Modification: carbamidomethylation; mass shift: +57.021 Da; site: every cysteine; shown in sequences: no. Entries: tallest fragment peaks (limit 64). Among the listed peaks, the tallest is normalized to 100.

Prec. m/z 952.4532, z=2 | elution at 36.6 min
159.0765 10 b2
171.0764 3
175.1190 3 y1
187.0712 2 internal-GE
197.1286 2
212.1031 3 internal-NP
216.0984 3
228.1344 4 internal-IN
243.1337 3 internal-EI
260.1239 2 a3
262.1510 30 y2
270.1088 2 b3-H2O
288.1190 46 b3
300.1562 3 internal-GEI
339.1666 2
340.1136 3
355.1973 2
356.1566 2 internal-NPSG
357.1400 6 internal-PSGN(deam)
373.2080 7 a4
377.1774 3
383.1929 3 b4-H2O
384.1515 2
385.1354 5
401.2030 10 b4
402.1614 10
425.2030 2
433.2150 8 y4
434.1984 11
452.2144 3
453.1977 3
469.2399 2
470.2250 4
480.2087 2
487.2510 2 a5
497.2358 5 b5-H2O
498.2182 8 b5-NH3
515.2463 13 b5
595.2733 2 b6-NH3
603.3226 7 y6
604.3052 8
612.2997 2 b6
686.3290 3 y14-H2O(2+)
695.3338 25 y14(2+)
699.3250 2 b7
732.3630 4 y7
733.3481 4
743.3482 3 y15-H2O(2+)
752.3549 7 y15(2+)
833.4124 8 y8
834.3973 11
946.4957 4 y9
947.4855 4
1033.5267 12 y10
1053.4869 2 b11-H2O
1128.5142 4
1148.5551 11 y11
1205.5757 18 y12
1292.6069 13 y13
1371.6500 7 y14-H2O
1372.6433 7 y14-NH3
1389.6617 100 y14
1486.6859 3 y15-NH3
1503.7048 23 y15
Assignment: TGEINPSGN(deam)SITEGIGNSR
Confidence: 75%
Other candidates: TGEINPSGNSITEGIGN(deam)SR, probability 25%
Localization is not certain.
Source protein: cysteine synthase (cysM, P72662) | Position in protein: 217-235 | Precursor neutral mass: 1902.892 Da

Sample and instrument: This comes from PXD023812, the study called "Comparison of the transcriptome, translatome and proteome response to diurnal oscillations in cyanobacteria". Organism: Synechocystis sp. PCC 6803 substr. GT-I. Conditions of this sample: strain: PCC 6803 substrain GT-I; material: cells; medium: BG-11; setting: turbidostat photobioreactor, artificial day-night light regime, 7% CO2. Protease: trypsin. How were the spectra acquired? On Q Exactive HF, using HCD.